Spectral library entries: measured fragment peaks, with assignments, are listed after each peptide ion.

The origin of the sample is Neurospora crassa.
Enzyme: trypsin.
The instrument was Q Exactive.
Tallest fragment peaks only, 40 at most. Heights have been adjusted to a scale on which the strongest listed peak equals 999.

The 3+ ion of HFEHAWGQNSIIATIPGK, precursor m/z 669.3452
110.072	367 Imm-H;
120.081	197 Imm-F;
129.103	227 y1-H2O;
130.087	82 y1-NH3;
147.113	164 y1;
155.082	76 int. PG;
159.092	189 Imm-W;
173.093	108 int. AT;
175.119	96;
186.124	79 y2-H2O;
187.145	106 int. TI-CO;
201.087	73;
203.122	77;
204.135	224 y2;
215.140	69 int. TI;
268.166	130 int. IPG;
276.121	63 b4^2;
283.176	73 y3-H2O;
285.135	108 b2;
297.157	232 int. NSI-H2O;
301.188	999 y3;
315.168	141 int. NSI;
396.167	88 b3-H2O;
441.705	68;
497.223	95 b8^2;
506.296	178;
513.213	76;
551.237	65 b4;
554.243	89 b9^2;
555.363	218;
586.360	71 y6;
588.753	252 b10-H2O^2;
597.759	174 b10^2;
622.275	196 b5;
631.791	65;
699.439	81 y7;
780.476	509;
808.358	90 b6;
908.535	441;
1021.626	79
Assignment confidence: 99%

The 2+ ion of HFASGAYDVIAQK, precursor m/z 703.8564
101.072	37 Imm-Q;
110.072	999 Imm-H;
120.081	90 Imm-F;
129.103	184 y1-H2O;
130.087	102 y1-NH3;
136.076	95 Imm-Y;
138.066	87;
147.113	188 y1;
157.134	101 int. IA-CO;
175.119	64;
185.129	82 int. IA;
200.103	96 int. AQ;
212.119	105;
213.161	37 int. VI;
240.113	87;
240.135	70;
253.093	105;
257.140	604 a2;
257.162	58 y2-H2O;
275.172	89 y2;
285.135	667 b2;
299.171	65;
338.163	278 b3-H2O;
346.210	212 y3;
459.295	133 y4;
558.361	72 y5;
571.265	137 b6;
593.252	35;
664.293	39;
666.315	104;
752.354	93;
777.368	38;
795.353	101;
849.355	335 b8;
908.454	122;
909.445	38;
920.426	40 a9;
930.407	34 b9-H2O;
948.425	232 b9;
1122.568	81
Assignment confidence: 99%